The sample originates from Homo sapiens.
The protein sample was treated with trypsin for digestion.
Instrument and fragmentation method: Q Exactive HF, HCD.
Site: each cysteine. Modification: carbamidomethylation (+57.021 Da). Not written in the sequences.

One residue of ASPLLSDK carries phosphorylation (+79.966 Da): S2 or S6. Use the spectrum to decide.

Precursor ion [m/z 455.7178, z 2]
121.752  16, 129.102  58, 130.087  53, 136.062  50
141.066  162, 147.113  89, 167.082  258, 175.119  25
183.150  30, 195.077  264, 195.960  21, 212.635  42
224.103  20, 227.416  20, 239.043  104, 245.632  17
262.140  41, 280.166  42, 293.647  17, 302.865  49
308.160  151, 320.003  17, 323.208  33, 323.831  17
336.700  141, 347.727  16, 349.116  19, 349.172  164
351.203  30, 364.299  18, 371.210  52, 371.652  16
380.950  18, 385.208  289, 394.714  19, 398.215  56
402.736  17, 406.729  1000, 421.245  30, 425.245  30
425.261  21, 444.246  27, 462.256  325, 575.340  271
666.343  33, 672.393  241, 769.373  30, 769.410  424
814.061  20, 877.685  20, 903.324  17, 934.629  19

The modification is assigned to S2: AS(ph)PLLSDK. The assignment to S2 agrees with y4 at 462.256, y5 at 575.340 and y6 at 672.393, while the assignment to S6 does not.

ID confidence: confident, 99%
Peak assignments:
* 129.102 = y1-H2O
* 130.087 = y1-NH3
* 141.066 = b2-H3PO4
* 147.113 = y1
* 239.043 = b2
* 262.140 = y2
* 336.700 = y6²⁺
* 349.172 = y3
* 351.203 = b4-H3PO4
* 371.210 = y7-H3PO4²⁺
* 406.729 = p-H3PO4²⁺
* 444.246 = y4-H2O
* 462.256 = y4
* 575.340 = y5
* 666.343 = b7-H3PO4
* 672.393 = y6